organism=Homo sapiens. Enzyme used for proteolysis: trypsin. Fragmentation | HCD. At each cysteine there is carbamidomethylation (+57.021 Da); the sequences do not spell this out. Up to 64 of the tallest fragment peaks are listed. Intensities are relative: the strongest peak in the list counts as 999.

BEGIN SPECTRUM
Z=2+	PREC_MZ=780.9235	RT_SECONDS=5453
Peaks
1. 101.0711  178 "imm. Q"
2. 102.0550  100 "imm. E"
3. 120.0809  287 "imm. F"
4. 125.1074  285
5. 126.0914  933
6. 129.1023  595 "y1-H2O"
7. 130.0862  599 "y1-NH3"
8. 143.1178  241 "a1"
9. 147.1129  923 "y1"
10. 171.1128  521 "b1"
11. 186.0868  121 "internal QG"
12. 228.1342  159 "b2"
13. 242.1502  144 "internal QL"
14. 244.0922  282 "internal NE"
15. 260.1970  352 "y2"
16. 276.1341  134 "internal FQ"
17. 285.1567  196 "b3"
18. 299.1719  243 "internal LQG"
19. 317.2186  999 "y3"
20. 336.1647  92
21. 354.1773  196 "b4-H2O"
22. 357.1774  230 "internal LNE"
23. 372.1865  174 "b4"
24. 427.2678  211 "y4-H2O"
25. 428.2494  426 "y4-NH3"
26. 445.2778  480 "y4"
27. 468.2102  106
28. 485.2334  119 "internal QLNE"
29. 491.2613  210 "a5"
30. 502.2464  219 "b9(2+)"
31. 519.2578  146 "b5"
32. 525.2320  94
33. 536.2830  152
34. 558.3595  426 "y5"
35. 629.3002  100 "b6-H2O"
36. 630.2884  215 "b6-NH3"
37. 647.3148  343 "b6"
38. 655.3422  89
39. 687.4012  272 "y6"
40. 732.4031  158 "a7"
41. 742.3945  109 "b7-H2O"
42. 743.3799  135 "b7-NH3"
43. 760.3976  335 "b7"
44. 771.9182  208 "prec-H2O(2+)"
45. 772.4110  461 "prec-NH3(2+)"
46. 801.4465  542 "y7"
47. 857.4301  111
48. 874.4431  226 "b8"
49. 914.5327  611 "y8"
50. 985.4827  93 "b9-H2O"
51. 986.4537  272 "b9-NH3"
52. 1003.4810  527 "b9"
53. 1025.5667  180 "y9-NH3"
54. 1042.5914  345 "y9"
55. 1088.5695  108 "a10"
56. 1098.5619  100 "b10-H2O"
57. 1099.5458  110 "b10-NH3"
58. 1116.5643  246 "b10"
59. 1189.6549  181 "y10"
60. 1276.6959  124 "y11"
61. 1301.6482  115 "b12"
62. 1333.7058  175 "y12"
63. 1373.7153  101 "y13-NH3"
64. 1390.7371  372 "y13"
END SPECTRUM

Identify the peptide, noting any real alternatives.
[Acetyl]-KGGSFQLNELQGLK, probability 0.99

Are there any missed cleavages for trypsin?
Missed cleavage count: 1; located after K1.

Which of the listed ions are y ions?
y1, y2, y3, y4, y5, y6, y7, y8, y9, y10, y11, y12 and y13.